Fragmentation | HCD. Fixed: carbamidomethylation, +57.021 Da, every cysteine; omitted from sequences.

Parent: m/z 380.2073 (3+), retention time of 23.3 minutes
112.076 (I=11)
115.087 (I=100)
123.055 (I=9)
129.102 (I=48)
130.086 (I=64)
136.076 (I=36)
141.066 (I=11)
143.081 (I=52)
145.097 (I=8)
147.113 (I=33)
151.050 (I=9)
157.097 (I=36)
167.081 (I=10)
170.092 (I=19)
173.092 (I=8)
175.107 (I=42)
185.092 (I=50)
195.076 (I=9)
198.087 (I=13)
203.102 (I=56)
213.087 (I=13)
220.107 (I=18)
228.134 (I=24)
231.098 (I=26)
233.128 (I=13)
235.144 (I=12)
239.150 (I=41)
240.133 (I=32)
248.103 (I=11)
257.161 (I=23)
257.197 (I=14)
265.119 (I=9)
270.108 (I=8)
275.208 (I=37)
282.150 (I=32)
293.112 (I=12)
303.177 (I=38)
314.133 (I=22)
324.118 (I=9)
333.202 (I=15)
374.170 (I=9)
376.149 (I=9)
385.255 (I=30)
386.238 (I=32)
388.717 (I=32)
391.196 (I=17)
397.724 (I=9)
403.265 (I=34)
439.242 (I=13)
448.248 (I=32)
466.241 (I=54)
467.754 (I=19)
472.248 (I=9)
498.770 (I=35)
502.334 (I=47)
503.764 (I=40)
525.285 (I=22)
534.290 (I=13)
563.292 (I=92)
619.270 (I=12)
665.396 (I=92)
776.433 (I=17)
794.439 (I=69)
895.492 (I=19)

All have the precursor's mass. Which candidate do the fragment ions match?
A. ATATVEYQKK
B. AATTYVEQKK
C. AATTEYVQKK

C fits best.

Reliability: confident
Matched peaks: y1 +K = 147.113 | y2 +K = 275.208 | y3 +Q = 403.265 | y4 +V = 502.334 | y5 +Y = 665.396 | y5 2+ = 333.202 | y6 +E = 794.439 | y6 2+ = 397.724 | y7 +T = 895.492 | y7 2+ = 448.248 | y8 2+ +T = 498.770 | y9 2+ +A = 534.290 | b2 +AA = 143.081 | y1-H2O = 129.102 | y1-NH3 = 130.086 | y2-H2O = 257.197 | y3-H2O = 385.255 | y3-NH3 = 386.238 | y6-H2O = 776.433 | y6-H2O 2+ = 388.717 | y7-H2O 2+ = 439.242 | y9-H2O 2+ = 525.285 | b6-H2O = 619.270 | a2 = 115.087 | int(AT-CO) = 145.097 | int(AT) = 173.092 | int(TT-CO) = 175.107 | int(TT-H2O) = 185.092 | int(TT) = 203.102 | int(TE-H2O) = 213.087 | int(VQ) = 228.134 | int(TE) = 231.098 | int(QK) = 257.161 | int(EY-CO) = 265.119 | int(EY) = 293.112 | int(YVQ) = 391.196 | Imm-Y = 136.076